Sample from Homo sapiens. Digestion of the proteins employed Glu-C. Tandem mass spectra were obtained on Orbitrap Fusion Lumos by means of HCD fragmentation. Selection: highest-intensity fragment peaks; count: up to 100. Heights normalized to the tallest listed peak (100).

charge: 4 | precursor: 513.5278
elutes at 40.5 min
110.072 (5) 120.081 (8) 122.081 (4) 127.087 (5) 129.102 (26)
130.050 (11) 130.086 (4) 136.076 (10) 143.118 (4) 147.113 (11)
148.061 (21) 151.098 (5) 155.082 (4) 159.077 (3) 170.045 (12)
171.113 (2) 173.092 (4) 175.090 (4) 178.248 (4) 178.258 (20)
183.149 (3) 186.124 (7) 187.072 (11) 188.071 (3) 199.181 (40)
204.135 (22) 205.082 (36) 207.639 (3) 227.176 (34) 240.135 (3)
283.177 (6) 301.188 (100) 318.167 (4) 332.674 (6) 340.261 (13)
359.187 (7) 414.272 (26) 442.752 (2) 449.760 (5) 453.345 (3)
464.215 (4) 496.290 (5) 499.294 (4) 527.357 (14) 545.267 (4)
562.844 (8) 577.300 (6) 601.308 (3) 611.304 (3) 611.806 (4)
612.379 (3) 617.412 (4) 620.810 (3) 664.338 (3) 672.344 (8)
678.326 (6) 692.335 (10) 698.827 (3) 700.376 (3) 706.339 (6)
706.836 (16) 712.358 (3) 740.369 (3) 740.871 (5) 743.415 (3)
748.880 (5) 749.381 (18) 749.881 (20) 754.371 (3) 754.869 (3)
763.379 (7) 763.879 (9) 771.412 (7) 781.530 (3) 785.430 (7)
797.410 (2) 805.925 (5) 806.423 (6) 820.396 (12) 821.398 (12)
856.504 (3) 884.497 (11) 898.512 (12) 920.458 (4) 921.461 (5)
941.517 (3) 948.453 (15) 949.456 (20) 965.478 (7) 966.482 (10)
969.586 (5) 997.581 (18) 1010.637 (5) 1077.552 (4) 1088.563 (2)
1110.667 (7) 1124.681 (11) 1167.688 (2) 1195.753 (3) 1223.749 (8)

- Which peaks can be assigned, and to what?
  immonium F 120.081, y1-H2O 129.102, y1-NH3 130.086, immonium Y 136.076, y1 147.113, y3++ 151.098, a2 175.090, y2-H2O 186.124, y2 204.135, y4++ 207.639, y3-H2O 283.177, y3 301.188, int IIL 340.261, b3 359.187, y4 414.272, int KYDG 464.215, y5 527.357, b4 545.267, b9-H2O++ 611.304, b9-H2O++ M+1 611.806, a5 664.338, b5 692.335, b11++ 706.339, b6 820.396, b6 M+1 821.398, a7 920.458, a7 M+1 921.461, b7 948.453

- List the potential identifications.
  - AMRWFQQKYDGIILPGK (99%)

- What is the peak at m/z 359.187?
  mz=359.187; ion=b3; description=the first 3 residues (AMR), charge 1+

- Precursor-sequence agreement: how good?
  The theoretical m/z is 513.5278, which gives an error of -0.1 ppm.

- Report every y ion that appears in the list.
  y1, y2, y3, y4 and y5.